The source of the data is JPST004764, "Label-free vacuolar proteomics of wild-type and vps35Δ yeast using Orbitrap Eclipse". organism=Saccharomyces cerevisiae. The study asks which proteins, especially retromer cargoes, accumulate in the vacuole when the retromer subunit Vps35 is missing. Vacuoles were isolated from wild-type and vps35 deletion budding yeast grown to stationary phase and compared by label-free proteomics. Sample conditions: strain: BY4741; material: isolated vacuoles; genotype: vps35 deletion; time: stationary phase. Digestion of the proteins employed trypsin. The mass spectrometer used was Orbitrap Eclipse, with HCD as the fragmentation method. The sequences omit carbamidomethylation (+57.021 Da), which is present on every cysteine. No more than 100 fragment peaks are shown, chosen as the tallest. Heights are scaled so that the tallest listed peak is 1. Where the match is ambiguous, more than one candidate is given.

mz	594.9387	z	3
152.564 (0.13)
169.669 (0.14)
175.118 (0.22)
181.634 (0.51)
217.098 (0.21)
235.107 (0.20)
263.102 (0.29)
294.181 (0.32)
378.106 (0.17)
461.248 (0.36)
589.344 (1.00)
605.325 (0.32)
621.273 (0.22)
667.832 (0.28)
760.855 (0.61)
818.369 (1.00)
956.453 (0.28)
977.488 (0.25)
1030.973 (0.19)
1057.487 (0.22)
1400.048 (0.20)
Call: FDGEEEVDKETEVTR [0.90]
PTMs: none | Calculated mass: 1781.7956 Da | Precursor error: -0.7 ppm | Bond coverage: 6 of 14 | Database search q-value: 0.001 | Protein: SAGA complex subunit SGF29 (SGF29, P25554) | Location: 229-243 | Species: Saccharomyces cerevisiae | Observed mass: 1781.794 Da | Stretches of unproven order: G3-E4, E5-V7, D8-E10, T11-T14
Assignments:
175.12: y1
235.11: a2
263.10: b2
605.33: y5
667.83: y11 2+
760.86: y13 2+
818.37: y14 2+
977.49: y8